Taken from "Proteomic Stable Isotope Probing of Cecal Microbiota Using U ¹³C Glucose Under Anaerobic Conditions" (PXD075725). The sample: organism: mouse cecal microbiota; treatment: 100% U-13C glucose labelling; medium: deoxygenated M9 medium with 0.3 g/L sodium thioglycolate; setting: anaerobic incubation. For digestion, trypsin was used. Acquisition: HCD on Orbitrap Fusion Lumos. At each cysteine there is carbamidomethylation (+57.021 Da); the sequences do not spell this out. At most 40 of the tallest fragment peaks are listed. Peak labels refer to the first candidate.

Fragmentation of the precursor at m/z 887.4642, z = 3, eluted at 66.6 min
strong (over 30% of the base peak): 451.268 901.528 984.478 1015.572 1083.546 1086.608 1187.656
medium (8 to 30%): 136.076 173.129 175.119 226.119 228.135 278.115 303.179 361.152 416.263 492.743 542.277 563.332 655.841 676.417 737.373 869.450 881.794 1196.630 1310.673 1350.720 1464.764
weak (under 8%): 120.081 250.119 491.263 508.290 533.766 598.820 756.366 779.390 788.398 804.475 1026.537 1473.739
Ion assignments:
- y1 +R, 175.119
- y2 +Q, 303.179
- y3 +I, 416.263
- y4 +F, 563.332
- y5 +L, 676.417
- y6 +Q, 804.475
- y7 +P, 901.528
- y7²⁺, 451.268
- y8 +N, 1015.572
- y8²⁺, 508.290
- y9 +A, 1086.608
- y10 +T, 1187.656
- y11 +Y, 1350.720
- y12 +N, 1464.764
- b6, 756.366
- b7 +I, 869.450
- b8 +D, 984.478
- b8²⁺, 492.743
- b9 +V, 1083.546
- b9²⁺, 542.277
- b10 +I, 1196.630
- b10²⁺, 598.820
- b11 +N, 1310.673
- b11²⁺, 655.841
- b12 +Y, 1473.739
- b12²⁺, 737.373
- b9-NH3²⁺, 533.766
- b13-NH3²⁺, 779.390
- p-NH3³⁺, 881.794
- PQ internal, 226.119
- NI internal, 228.135
- NY-CO internal, 250.119
- NY internal, 278.115
- immonium F, 120.081
- immonium Y, 136.076
Leading candidate: ELRNENIDVINYTANPQLFIQR
Match probability: 0.99
PTMs: none
Chemical formula: C117H186N34O37
Error: -0.4 ppm
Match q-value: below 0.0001
Observed mass: 2659.371 Da